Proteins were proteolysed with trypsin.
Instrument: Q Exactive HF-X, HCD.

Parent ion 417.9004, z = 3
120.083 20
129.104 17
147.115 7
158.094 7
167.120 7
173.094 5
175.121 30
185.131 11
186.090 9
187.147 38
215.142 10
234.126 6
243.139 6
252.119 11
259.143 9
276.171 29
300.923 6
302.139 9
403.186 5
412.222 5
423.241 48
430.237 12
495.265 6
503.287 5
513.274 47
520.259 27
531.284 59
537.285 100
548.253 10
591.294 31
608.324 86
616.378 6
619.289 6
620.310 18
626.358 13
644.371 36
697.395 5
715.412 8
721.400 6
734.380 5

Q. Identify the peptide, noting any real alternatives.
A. KTAETLANFTR
Conf.: 99%

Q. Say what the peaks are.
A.
| m/z | ion |
|---|---|
| 120.083 | Imm-F |
| 158.094 | y1-NH3 |
| 173.094 | internal TA |
| 175.121 | y1 |
| 185.131 | internal LA |
| 186.090 | internal AN |
| 187.147 | internal TL-CO |
| 215.142 | internal TL |
| 259.143 | y2-NH3 |
| 276.171 | y2 |
| 302.139 | internal TAE |
| 403.186 | internal TAET |
| 412.222 | prec-NH3 3+ |
| 423.241 | y3 |
| 430.237 | b4 |
| 503.287 | a5 |
| 513.274 | b5-H2O |
| 520.259 | y4-NH3 |
| 531.284 | b5 |
| 537.285 | y4 |
| 591.294 | y5-NH3 |
| 608.324 | y5 |
| 616.378 | a6 |
| 626.358 | b6-H2O |
| 644.371 | b6 |
| 697.395 | b7-H2O |
| 715.412 | b7 |

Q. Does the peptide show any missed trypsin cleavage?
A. The missed-cleavage count is 1, with no cut after K1.

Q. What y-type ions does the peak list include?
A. y1, y2, y3, y4 and y5.